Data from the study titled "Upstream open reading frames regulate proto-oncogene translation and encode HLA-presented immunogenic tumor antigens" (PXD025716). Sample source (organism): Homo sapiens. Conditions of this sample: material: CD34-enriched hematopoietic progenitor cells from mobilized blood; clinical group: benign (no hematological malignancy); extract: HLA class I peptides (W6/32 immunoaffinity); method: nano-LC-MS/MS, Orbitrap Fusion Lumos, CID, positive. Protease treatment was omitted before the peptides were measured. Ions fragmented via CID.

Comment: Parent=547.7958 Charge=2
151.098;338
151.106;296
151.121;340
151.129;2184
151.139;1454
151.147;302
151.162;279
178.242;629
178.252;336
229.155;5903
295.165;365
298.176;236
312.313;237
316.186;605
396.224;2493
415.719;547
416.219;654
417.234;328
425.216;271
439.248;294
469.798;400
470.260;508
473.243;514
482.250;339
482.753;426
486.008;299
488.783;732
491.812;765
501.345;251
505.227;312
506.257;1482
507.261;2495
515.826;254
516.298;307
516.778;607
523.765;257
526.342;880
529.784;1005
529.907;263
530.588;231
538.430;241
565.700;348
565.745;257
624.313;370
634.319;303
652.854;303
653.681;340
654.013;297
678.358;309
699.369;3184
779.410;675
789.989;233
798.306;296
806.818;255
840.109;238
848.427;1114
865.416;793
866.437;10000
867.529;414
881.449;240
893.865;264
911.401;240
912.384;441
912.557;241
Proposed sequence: VPAQPGQTSPL (confidence 90%)
Modifications: none
Chemical formula: C48H79N13O16
Calculated mass: 1093.5768 Da
Bonds covered: 4 of 10
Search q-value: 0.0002
Protein: Clathrin heavy chain 1 (CLTC, Q00610)
Location: 404-414
Residues the ladder does not order: V1-Q4, P5-Q7, P10-L11
Ion assignments:
151.098;338 "n/a"
151.106;296 "n/a"
151.121;340 "n/a"
151.129;2184 "n/a"
151.139;1454 "n/a"
151.147;302 "n/a"
151.162;279 "n/a"
178.242;629 "n/a"
178.252;336 "n/a"
229.155;5903 "y2"
295.165;365 "n/a"
298.176;236 "y3-H2O"
312.313;237 "n/a"
316.186;605 "y3"
396.224;2493 "b4"
415.719;547 "n/a"
416.219;654 "n/a"
417.234;328 "y4"
425.216;271 "n/a"
439.248;294 "n/a"
469.798;400 "n/a"
470.260;508 "n/a"
473.243;514 "n/a"
482.250;339 "n/a"
482.753;426 "n/a"
486.008;299 "n/a"
488.783;732 "n/a"
491.812;765 "n/a"
501.345;251 "n/a"
505.227;312 "n/a"
506.257;1482 "n/a"
507.261;2495 "n/a"
515.826;254 "n/a"
516.298;307 "n/a"
516.778;607 "n/a"
523.765;257 "n/a"
526.342;880 "n/a"
529.784;1005 "n/a"
529.907;263 "n/a"
530.588;231 "n/a"
538.430;241 "n/a"
565.700;348 "n/a"
565.745;257 "n/a"
624.313;370 "n/a"
634.319;303 "n/a"
652.854;303 "n/a"
653.681;340 "n/a"
654.013;297 "n/a"
678.358;309 "b7"
699.369;3184 "y7"
779.410;675 "b8"
789.989;233 "n/a"
798.306;296 "n/a"
806.818;255 "n/a"
840.109;238 "n/a"
848.427;1114 "b9-H2O"
865.416;793 "n/a"
866.437;10000 "b9"
867.529;414 "n/a"
881.449;240 "n/a"
893.865;264 "n/a"
911.401;240 "n/a"
912.384;441 "n/a"
912.557;241 "n/a"